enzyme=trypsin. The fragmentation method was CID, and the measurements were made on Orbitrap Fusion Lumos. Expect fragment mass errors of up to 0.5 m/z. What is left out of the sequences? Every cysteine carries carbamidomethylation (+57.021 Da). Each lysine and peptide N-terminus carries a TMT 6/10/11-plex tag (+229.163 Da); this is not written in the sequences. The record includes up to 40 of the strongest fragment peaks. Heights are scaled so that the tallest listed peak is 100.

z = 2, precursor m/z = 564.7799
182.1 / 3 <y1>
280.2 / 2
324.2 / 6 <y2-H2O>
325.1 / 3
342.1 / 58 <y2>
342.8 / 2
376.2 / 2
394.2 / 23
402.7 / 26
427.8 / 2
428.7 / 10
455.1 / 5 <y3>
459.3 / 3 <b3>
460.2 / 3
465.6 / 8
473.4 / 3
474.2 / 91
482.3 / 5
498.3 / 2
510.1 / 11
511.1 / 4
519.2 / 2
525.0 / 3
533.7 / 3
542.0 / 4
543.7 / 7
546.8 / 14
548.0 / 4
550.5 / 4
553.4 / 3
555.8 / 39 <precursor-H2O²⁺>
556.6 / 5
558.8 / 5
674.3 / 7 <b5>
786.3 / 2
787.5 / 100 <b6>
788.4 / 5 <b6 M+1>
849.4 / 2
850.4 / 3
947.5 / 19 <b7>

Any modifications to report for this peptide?
Nope.

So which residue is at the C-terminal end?
Y = tyrosine.

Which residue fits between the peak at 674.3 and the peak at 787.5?
The gap comes to 113.2. The residue that fits is leucine or isoleucine (L/I), residue mass 113.1.

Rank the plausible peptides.
GATTNICY, probability 0.98

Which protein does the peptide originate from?
Propionate--CoA ligase (Acss2, A0A8I6GJ11), residues 112 to 119.